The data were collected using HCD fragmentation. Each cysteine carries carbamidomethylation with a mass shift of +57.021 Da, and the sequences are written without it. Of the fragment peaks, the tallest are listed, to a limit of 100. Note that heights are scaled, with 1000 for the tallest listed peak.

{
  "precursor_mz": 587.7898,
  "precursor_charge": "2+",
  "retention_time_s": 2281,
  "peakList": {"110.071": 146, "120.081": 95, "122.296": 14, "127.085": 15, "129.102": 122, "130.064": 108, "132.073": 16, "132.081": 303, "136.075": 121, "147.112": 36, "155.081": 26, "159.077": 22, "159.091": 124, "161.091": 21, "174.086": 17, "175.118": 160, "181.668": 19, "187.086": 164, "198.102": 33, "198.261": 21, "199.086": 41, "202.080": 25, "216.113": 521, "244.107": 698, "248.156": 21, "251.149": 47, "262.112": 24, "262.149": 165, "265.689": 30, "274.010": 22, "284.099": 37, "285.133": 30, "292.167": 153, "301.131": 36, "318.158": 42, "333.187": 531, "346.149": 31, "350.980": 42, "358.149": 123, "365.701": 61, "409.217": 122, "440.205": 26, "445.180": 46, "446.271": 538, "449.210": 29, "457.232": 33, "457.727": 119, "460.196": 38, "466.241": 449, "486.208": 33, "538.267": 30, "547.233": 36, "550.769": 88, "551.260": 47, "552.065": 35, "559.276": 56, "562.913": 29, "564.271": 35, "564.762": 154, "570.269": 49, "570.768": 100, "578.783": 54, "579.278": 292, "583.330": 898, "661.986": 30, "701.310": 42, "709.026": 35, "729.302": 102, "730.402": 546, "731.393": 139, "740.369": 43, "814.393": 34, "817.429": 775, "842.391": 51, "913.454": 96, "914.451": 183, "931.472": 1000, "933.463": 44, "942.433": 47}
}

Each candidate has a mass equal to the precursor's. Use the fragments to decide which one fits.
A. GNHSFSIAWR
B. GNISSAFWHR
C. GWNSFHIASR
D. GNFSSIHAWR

Final answer: C, GWNSFHIASR.

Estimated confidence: 99%
Matched peaks:
175.118: y1
262.149: y2
333.187: y3
446.271: y4
583.330: y5
292.167: y5++
730.402: y6
365.701: y6++
817.429: y7
409.217: y7++
931.472: y8
466.241: y8++
559.276: y9++
244.107: b2
358.149: b3
445.180: b4
729.302: b6
842.391: b7
913.454: y8-H2O
914.451: y8-NH3
457.232: y8-H2O++
457.727: y8-NH3++
550.769: y9-NH3++
216.113: a2
701.310: a6
814.393: a7
578.783: prec-H2O++
579.278: prec-NH3++
159.077: AS internal
174.086: NS-CO internal
202.080: NS internal
251.149: HI internal
285.133: FH internal
301.131: WN internal
486.208: NSFH internal
110.071: immonium H
120.081: immonium F
159.091: immonium W